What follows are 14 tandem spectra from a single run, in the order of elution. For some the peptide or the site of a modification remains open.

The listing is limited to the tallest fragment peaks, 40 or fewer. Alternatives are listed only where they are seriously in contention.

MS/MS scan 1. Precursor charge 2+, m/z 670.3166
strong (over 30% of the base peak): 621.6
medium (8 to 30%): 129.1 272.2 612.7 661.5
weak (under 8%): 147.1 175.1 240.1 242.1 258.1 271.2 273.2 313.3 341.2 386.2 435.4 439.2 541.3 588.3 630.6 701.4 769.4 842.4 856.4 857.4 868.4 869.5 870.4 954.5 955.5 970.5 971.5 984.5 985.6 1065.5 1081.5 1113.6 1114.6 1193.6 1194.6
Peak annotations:
* 175.1 = y1
* 240.1 = b2-H2O
* 258.1 = b2
* 271.2 = y5-H3PO4^2+
* 272.2 = y2
* 341.2 = y3-H3PO4
* 386.2 = b3
* 439.2 = y3
* 541.3 = y5-H3PO4
* 588.3 = b5
* 621.6 = parent-H3PO4^2+
* 661.5 = parent-H2O^2+
* 701.4 = b6
* 769.4 = y7-H3PO4
* 856.4 = y8-H3PO4
* 857.4 = y8-H3PO4 M+1
* 954.5 = y8
* 970.5 = b9-H3PO4
* 971.5 = b9-H3PO4 M+1
* 984.5 = y9-H3PO4
* 985.6 = y9-H3PO4 M+1
* 1065.5 = y9-NH3
* 1113.6 = y10-H3PO4
* 1114.6 = y10-H3PO4 M+1
* 1193.6 = y10-H2O
* 1194.6 = y10-NH3
Sequences that fit:
#1 KEQSDISIS(ph)PR	very likely
Precursor mass error: +0.4 ppm
Matched intensity: 76%

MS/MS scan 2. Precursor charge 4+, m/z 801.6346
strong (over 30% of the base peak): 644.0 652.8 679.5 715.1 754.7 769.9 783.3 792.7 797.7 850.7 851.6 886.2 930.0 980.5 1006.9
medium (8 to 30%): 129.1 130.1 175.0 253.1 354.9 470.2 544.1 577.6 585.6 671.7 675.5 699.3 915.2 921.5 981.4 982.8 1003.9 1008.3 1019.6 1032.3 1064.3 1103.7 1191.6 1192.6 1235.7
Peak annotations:
* 129.1 = b2
* 175.0 = y1
* 470.2 = y4
* 644.0 = y12^2+
* 671.7 = y21^3+
* 679.5 = y13^2+
* 715.1 = y14^2+
* 850.7 = y17^2+
* 886.2 = y18^2+
* 980.5 = b10
* 981.4 = b10 M+1
* 1006.9 = y21^2+
* 1008.3 = b22^2+
* 1064.3 = y22^2+
* 1103.7 = y23-H2O^2+
* 1192.6 = b12
Sequences that fit:
#1 GAQGEPHTMAPN(deam)GPSATGLAAPQSSSSSRPPTR	toss-up
#2 GAQGEPHTMAPNGPSATGLAAPQ(deam)SSSSSRPPTR	long shot

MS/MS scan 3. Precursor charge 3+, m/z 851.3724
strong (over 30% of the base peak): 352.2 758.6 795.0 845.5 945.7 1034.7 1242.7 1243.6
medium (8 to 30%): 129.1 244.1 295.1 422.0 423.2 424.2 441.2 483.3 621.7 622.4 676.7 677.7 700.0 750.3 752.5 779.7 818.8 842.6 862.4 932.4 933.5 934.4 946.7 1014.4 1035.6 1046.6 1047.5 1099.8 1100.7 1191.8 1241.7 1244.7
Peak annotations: nothing assigned
Sequences that fit: unassigned

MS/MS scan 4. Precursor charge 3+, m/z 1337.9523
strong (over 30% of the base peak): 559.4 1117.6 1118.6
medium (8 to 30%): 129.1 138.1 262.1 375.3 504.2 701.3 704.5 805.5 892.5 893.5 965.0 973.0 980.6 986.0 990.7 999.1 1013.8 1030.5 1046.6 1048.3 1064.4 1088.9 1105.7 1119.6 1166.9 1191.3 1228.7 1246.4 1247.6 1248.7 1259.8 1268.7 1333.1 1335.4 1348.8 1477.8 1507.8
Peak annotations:
* 262.1 = y2
* 375.3 = y3
* 504.2 = y4
* 559.4 = y10^2+
* 701.3 = b7-NH3
* 704.5 = y6
* 805.5 = y7
* 892.5 = y8
* 1064.4 = b10
* 1117.6 = y10
* 1118.6 = y10 M+1
* 1166.9 = y22^2+
* 1228.7 = y11-H2O
* 1246.4 = y11
Sequences that fit:
#1 STGTENQTMNPKPEYNDSVDLGGVETEPQSTSLEISR with an M+1 precursor	toss-up
#2 STGTENQTMNPKPEYNDSVDLGGVETEPQ(deam)STSLEISR	long shot

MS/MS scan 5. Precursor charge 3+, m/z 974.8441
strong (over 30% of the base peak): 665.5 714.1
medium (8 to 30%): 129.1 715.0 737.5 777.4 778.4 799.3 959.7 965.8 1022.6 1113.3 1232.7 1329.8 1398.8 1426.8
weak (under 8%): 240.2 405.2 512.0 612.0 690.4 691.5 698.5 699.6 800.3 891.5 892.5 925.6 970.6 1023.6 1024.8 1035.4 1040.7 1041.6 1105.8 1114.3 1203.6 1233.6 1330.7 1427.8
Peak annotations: nothing assigned
Sequences that fit: unassigned

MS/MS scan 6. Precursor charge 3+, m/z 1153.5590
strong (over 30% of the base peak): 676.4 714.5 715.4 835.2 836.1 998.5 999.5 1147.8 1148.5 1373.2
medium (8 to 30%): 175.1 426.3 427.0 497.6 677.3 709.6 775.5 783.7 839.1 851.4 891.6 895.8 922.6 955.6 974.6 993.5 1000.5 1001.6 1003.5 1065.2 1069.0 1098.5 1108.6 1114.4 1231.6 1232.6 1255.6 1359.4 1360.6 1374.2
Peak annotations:
* 175.1 = y1
* 426.3 = y7^2+
* 497.6 = y9^2+
* 676.4 = b6
* 677.3 = b6 M+1
* 709.6 = b13^2+
* 714.5 = y6
* 715.4 = y6 M+1
* 835.2 = y15^2+
* 839.1 = b15^2+
* 851.4 = y7
* 891.6 = y16^2+
* 895.8 = y24^3+ or b16^2+
* 922.6 = y8
* 955.6 = y17^2+
* 993.5 = y9
* 1003.5 = b9
* 1108.6 = y10
* 1114.4 = y20^2+ or y30-H2O^3+
* 1231.6 = b11
* 1232.6 = b11 M+1
* 1255.6 = y11
Sequences that fit:
#1 VRAAMFPETLDEGMQIPSTQFDAAHPTNVQR with an M+1 precursor	likely
#2 VRAAMFPETLDEGMQ(deam)IPSTQFDAAHPTNVQR	long shot

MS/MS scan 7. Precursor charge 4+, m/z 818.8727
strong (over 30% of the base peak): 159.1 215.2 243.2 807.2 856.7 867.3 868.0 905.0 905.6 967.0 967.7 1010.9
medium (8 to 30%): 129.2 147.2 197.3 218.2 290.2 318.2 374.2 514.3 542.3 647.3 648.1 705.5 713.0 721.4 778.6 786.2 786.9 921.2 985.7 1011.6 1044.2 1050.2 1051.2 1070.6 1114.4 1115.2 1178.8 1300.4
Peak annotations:
* 129.2 = y1-H2O
* 147.2 = y1
* 159.1 = immonium W
* 215.2 = a2
* 218.2 = y2
* 243.2 = b2
* 318.2 = y6^2+
* 374.2 = b3
* 542.3 = b4-H2O
* 647.3 = y11^2+
* 778.6 = y13^2+
* 786.2 = y20^3+
* 807.2 = y14^2+
* 856.7 = y15^2+
* 867.3 = y22^3+
* 905.0 = y23^3+
* 905.6 = y8
* 921.2 = y16^2+
* 967.0 = y24^3+
* 985.7 = y17^2+
* 1010.9 = y25^3+
* 1050.2 = y18^2+
* 1114.4 = y19^2+
* 1178.8 = y20^2+
* 1300.4 = y22^2+
Sequences that fit:
#1 ELMWLNEKEEEEVGFDWSDRNTNMAAK with an M+1 precursor	very likely
Matched intensity: 76%

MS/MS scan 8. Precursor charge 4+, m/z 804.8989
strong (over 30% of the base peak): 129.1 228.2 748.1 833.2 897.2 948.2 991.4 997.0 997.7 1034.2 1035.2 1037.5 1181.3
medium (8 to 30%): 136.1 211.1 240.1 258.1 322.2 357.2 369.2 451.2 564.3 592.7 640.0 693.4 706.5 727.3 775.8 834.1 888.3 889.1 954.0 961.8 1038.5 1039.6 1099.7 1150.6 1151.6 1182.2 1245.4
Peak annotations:
* 136.1 = immonium Y
* 211.1 = b2-NH3
* 228.2 = b2
* 322.2 = y2
* 357.2 = b3
* 451.2 = y3
* 564.3 = y4
* 640.0 = y10^2+
* 693.4 = y5
* 727.3 = b6
* 748.1 = y12^2+
* 833.2 = y14^2+
* 897.2 = y15^2+
* 954.0 = y23^3+
* 961.8 = y16^2+
* 997.0 = y24^3+
* 1037.5 = y8
* 1038.5 = y8 M+1
* 1099.7 = y18^2+
* 1150.6 = y9
* 1151.6 = y9 M+1
* 1181.3 = y19^2+
* 1245.4 = y20^2+
Sequences that fit:
#1 VQEQELKYEFEQGLSEKLSEQELEFR with an M+1 precursor	very likely
Matched intensity: 55%

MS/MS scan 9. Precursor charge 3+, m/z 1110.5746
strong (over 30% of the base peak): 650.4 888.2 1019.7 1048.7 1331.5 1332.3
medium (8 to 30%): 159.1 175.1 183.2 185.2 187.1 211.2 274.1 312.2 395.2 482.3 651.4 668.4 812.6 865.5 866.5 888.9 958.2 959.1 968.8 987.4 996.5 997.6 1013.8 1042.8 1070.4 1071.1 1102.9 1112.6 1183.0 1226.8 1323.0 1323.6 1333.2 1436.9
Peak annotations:
* 159.1 = a2
* 175.1 = y1
* 187.1 = b2
* 274.1 = b3
* 312.2 = y2
* 650.4 = y5
* 651.4 = y5 M+1
* 668.4 = b7
* 865.5 = y7
* 866.5 = y7 M+1
* 888.2 = b18-H2O^2+ or y24^3+
* 958.2 = y26^3+
* 987.4 = y27^3+
* 996.5 = y8
* 997.6 = y8 M+1
* 1019.7 = y28^3+
* 1048.7 = y29^3+
* 1183.0 = y21^2+
* 1226.8 = y22^2+
* 1331.5 = y24^2+ or b26-H2O^2+
* 1436.9 = y26^2+
Sequences that fit:
#1 SVSPSPLPLSSNNIAQISN(deam)GQQLMSQPQLHR	long shot
#2 SVSPSPLPLSSNNIAQ(deam)ISNGQQLMSQPQLHR	long shot
#3 SVSPSPLPLSSNNIAQISNGQQLMSQPQLHR with an M+1 precursor	long shot
#4 SVSPSPLPLSSN(deam)NIAQISNGQQLMSQPQLHR	long shot

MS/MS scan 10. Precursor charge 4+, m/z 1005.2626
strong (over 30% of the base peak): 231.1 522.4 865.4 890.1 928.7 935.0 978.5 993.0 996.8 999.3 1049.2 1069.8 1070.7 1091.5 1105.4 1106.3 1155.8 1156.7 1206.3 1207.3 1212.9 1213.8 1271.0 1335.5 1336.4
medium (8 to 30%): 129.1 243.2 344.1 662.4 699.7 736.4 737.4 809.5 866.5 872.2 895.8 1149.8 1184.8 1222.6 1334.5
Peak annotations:
* 129.1 = y1-H2O
* 662.4 = b17^3+
* 699.7 = b18^3+
* 736.4 = y6
* 737.4 = b19^3+
* 809.5 = b21^3+
* 865.4 = y7
* 866.5 = y7 M+1
* 872.2 = b15^2+
* 890.1 = b23^3+
* 928.7 = b16^2+
* 978.5 = y8
* 993.0 = b17^2+
* 1049.2 = b18^2+
* 1091.5 = y9
* 1105.4 = b19^2+
* 1222.6 = y10
* 1334.5 = b23^2+
Sequences that fit:
#1 LKGNLEEENHHLLSQIQLLSQQNQMLLEQNMESK with an M+1 precursor	likely

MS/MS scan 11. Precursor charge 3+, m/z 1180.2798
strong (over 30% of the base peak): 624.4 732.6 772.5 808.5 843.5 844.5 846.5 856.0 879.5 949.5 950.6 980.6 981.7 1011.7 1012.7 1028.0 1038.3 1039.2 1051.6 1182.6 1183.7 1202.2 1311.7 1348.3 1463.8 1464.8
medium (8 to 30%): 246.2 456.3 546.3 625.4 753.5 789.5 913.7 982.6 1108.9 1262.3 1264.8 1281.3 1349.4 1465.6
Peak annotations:
* 456.3 = y4
* 624.4 = y6
* 732.6 = y14^2+
* 753.5 = y7
* 772.5 = b8
* 843.5 = b9
* 844.5 = b9 M+1
* 981.7 = b20^2+
* 1011.7 = b11
* 1012.7 = b11 M+1
* 1038.3 = b21^2+
* 1182.6 = y11
* 1183.7 = y11 M+1
* 1348.3 = y26^2+
* 1463.8 = y14
* 1464.8 = y14 M+1
Sequences that fit:
#1 GRSSLSALAPAPAPVEQEAELPLAAENDEPAPALR with an M+1 precursor	very likely
Matched intensity: 49%

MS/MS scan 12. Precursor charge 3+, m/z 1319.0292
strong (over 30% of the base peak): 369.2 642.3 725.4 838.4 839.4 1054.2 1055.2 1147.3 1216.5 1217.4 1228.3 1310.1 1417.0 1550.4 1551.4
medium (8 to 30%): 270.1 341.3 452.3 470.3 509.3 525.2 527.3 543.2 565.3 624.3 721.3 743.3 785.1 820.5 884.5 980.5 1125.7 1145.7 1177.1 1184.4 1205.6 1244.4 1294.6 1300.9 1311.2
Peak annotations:
* 525.2 = b6-H2O
* 543.2 = b6
* 624.3 = b7-H2O
* 642.3 = b7
* 725.4 = b8-H2O
* 743.3 = b8
* 838.4 = b9-H2O
* 839.4 = b9-H2O M+1
* 1125.7 = y22^2+
* 1228.3 = y37^3+
* 1417.0 = y28^2+
* 1550.4 = y31^2+
Sequences that fit:
#1 DSAPTAVTIPVAPTVVN(deam)AAAPSTTTLTTTTAGTVSEVRER	long shot
#2 DSAPTAVTIPVAPTVVNAAAPSTTTLTTTTAGTVSEVRER with an M+1 precursor	long shot

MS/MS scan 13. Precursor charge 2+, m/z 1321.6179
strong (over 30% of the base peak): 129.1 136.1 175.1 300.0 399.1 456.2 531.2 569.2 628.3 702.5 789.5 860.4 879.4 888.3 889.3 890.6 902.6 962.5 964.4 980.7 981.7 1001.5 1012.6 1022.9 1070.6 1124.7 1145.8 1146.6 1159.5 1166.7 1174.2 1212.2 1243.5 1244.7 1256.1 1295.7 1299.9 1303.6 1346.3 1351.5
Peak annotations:
* 129.1 = y1-H2O
* 136.1 = immonium Y
* 300.0 = b3
* 399.1 = b4
* 456.2 = b5
* 531.2 = y5
* 569.2 = b6
* 789.5 = b8
* 860.4 = a9
* 888.3 = b9
* 889.3 = b9 M+1
* 1001.5 = b10
Sequences that fit:
#1 SPDVGLYGVIPECGETYQSDLAEAK with an M+1 precursor	toss-up
#2 SPDVGLYGVIPECGETYQ(deam)SDLAEAK	long shot

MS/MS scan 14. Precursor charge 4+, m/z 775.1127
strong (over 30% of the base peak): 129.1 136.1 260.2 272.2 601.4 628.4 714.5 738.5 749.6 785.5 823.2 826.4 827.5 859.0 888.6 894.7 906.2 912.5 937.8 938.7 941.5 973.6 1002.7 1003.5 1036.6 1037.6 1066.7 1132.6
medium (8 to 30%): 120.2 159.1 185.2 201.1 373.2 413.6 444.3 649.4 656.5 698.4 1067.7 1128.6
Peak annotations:
* 120.2 = immonium F
* 129.1 = y1-H2O
* 136.1 = immonium Y
* 260.2 = y2
* 373.2 = b3-NH3
* 444.3 = b4-NH3
* 649.4 = y10^2+
* 749.6 = y12^2+
* 823.2 = y13^2+
* 888.6 = y14^2+
* 937.8 = y15^2+
* 1002.7 = y16^2+
* 1066.7 = y17^2+
Sequences that fit:
#1 QFNALMEMQEVMFAEMRETYKNDIK with an M+1 precursor	toss-up
#2 Q(deam)FNALMEMQEVMFAEMRETYKNDIK	long shot
#3 QFNALMEMQEVMFAEMRETYKN(deam)DIK	long shot
#4 QFNALMEMQ(deam)EVMFAEMRETYKNDIK	long shot

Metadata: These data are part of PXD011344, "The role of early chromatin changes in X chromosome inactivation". Biological source: Mus musculus. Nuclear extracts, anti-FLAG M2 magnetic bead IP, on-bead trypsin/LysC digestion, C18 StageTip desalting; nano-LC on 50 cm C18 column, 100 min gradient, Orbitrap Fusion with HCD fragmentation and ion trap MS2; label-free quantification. Sample details: strain: TX1072 female embryonic stem cell line or derived clone; material: embryonic stem cell nuclear extract; extract: anti-FLAG immunoprecipitation, on-bead digest. Digestion enzyme: trypsin. MS2 spectra: HCD, acquired on Orbitrap Fusion. Expect fragment mass errors of up to 0.5 m/z.